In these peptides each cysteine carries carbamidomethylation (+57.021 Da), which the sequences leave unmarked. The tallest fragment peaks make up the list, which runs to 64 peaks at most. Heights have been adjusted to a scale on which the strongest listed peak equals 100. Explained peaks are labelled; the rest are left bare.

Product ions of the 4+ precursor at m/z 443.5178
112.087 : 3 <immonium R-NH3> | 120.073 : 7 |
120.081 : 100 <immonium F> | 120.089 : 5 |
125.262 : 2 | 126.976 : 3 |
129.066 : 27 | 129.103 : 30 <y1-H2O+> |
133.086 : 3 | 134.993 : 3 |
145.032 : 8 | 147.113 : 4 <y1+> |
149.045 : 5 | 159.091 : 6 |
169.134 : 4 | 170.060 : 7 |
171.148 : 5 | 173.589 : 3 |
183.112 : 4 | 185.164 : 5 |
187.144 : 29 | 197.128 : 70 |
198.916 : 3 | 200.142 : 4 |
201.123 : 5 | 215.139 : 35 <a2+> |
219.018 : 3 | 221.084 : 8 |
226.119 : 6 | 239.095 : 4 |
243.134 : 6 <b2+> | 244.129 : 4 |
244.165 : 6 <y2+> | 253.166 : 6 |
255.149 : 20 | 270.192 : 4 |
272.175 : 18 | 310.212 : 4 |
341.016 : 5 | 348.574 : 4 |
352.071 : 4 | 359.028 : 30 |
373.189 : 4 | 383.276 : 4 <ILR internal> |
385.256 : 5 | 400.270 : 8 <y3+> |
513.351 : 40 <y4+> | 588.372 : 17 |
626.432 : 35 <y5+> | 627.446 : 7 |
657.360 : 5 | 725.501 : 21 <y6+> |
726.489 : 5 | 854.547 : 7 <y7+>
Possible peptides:
1. EIFNKATLEVILRPK (almost certain)
Modifications: none; Monoisotopic mass: 1770.0404 Da; Error: +1.0 ppm; Explained intensity: 45%; Protein: Exosome complex component RRP46 (EXOSC5, Q9NQT4); Position in protein: 69-83; Measured neutral mass: 1770.042 Da

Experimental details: Species sampled: Homo sapiens. The proteins were cleaved with trypsin. Fragmentation technique: HCD.